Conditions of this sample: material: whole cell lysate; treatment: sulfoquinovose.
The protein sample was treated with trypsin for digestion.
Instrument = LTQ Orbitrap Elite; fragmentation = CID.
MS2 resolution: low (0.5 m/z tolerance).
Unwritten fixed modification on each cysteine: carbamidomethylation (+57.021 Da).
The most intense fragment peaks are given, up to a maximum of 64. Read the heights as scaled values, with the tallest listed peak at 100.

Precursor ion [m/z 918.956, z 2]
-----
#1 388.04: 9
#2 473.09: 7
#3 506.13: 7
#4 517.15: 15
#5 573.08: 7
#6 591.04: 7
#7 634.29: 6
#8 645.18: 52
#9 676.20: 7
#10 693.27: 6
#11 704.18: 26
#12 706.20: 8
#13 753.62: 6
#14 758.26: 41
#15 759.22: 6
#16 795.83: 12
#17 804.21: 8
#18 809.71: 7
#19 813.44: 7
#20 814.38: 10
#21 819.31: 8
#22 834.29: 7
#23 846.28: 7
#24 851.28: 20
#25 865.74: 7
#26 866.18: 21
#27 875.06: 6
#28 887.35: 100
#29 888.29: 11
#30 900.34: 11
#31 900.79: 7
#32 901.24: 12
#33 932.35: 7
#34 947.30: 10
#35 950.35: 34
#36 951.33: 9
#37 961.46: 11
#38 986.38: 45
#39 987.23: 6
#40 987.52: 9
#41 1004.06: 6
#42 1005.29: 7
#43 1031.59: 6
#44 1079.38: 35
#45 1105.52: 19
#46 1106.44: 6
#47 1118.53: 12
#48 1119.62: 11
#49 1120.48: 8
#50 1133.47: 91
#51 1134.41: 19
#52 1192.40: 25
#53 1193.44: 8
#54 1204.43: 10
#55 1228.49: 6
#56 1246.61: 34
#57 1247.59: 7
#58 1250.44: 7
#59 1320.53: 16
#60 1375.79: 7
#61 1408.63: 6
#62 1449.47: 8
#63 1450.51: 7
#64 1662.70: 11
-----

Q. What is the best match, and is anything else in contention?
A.
1. FADQEIFVEIQENVR, probability 99%

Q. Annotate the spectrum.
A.
ion	m/z
y(3)	388.04
y(4)	517.15
y(5)	645.18
y(6)	758.26
y(7)	887.35
y(8)	986.38
y(9)	1133.47
y(10)	1246.61
y(13)^2	809.71
b(5)	591.04
b(6)	704.18
b(7)	851.28
b(8)	950.35
b(9)	1079.38
b(10)	1192.40
b(11)	1320.53
b(12)	1449.47
b(14)	1662.70
y(10)-H2O	1228.49
b(5)-H2O	573.08
b(7)-NH3	834.29
b(8)-H2O	932.35
a(6)	676.20
y(6)+i	759.22
y(7)+i	888.29
b(8)+i	951.33
y(8)+i	987.23
y(9)+i	1134.41
b(10)+i	1193.44
y(10)+i	1247.59
b(12)+i	1450.51